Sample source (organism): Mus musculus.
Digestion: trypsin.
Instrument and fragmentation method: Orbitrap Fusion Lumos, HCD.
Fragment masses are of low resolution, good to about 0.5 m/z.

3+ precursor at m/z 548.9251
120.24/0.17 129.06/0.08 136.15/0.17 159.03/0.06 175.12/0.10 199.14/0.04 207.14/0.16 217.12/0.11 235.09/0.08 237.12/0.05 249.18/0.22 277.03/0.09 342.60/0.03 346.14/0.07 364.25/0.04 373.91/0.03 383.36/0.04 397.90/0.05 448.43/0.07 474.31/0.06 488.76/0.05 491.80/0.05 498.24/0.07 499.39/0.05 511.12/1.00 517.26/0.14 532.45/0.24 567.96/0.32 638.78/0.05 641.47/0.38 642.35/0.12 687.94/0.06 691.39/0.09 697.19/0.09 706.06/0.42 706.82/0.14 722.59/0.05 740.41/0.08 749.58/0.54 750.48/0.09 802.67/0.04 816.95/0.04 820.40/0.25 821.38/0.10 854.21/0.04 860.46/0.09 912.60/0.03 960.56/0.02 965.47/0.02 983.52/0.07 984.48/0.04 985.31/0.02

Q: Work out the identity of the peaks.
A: {"y1 +R": 175.12, "y4 +GRE": 517.26, "y7^2 +GTA": 373.91, "y9^2 +ET": 488.76, "y10^2 +S": 532.45, "y11^2 +A": 567.96, "y12^2 +F": 641.47, "y13^2 +E": 706.06, "y14^2 +S": 749.58, "b2 +FS": 235.09, "b3 +E": 364.25, "b4 +F": 511.12, "b2-H2O": 217.12, "b3-H2O": 346.14, "a2": 207.14, "imm(F)": 120.24}

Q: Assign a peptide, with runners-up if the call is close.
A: FSEFASETGTAGRER
Est. probability: 99%
Alternative assignments: none close

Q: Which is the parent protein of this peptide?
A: Spectrin beta chain (Sptbn4, Q8VIE5), residues 1765 to 1779.